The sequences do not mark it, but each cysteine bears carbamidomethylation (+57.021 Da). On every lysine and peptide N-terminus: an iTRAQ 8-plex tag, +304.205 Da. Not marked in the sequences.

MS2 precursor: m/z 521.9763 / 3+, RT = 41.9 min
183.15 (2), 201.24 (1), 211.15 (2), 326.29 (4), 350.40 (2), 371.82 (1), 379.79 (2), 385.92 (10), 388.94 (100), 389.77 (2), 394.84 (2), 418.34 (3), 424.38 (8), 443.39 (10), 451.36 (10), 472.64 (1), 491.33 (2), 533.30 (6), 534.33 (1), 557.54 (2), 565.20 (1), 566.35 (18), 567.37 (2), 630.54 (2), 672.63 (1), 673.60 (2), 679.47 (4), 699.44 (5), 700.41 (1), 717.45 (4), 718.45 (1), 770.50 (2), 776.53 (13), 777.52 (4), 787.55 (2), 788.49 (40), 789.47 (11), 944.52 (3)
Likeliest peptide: IDPSAPLDK (confidence 0.99)
Modified residues: only the fixed ones
Calculated mass: 1562.9129 Da
Mass error: -3.7 ppm
Share of listed intensity explained: 89%
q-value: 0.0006
Residues whose order the peaks leave open: none
Matched peaks:
m/z 451.36: y1
m/z 566.35: y2
m/z 679.47: y3
m/z 776.53: y4
m/z 388.94: y4++
m/z 424.38: y5++
m/z 418.34: b1
m/z 533.30: b2
m/z 630.54: b3
m/z 717.45: b4
m/z 788.49: b5
m/z 443.39: b6++
m/z 699.44: b4-H2O
m/z 385.92: b5-H2O++
m/z 534.33: b2 13C
m/z 567.37: y2 13C
m/z 700.41: b4-H2O 13C
m/z 718.45: b4 13C
m/z 777.52: y4 13C
m/z 789.47: b5 13C

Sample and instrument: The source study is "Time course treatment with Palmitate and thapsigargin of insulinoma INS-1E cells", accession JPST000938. Biological source: Rattus rattus. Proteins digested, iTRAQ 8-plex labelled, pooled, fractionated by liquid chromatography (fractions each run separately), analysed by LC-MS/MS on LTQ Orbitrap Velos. Experimental condition: material: INS-1E insulinoma cells; strain: INS-1E. The digestion used trypsin. MS2 spectra: CID, acquired on LTQ Orbitrap Velos. Low-resolution MS/MS; allow 0.5 m/z on fragment masses.